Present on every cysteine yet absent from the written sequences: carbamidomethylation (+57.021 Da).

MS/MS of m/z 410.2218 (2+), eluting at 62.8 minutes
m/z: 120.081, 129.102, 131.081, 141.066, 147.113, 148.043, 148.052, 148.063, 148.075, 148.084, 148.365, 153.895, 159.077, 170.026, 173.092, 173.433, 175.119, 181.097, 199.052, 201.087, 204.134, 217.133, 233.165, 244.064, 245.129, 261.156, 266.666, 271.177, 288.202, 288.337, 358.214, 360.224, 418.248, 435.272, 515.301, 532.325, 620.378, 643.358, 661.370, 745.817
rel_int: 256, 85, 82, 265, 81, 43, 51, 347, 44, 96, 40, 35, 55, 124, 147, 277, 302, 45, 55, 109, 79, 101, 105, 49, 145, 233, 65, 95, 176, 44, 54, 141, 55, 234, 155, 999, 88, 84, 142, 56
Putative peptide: GTEPFLR - near certain
Modified residues: none; Precursor mass error: +0.5 ppm; Bonds covered: 5 of 6; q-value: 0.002; Protein: Protein chibby homolog 2 (Cby2, Q32MG2); Position in protein: 54-60; Organism: Mus musculus; Measured neutral mass: 818.429 Da
Peak annotations:
mz,ion
175.119,y1
288.202,y2
435.272,y3
532.325,y4
266.666,y4++
661.370,y5
159.077,b2
271.177,y2-NH3
418.248,y3-NH3
515.301,y4-NH3
643.358,y5-H2O
141.066,b2-H2O
131.081,a2
217.133,internal PF-CO
245.129,internal PF
358.214,internal PFL
120.081,Imm-F

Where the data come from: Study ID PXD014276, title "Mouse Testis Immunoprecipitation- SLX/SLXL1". The sample was obtained from Mus musculus. Recorded for this sample: material: testis lysate; treatment: SLX/SLXL1 antibody immunoprecipitation. enzyme=trypsin. Fragmentation was done with HCD.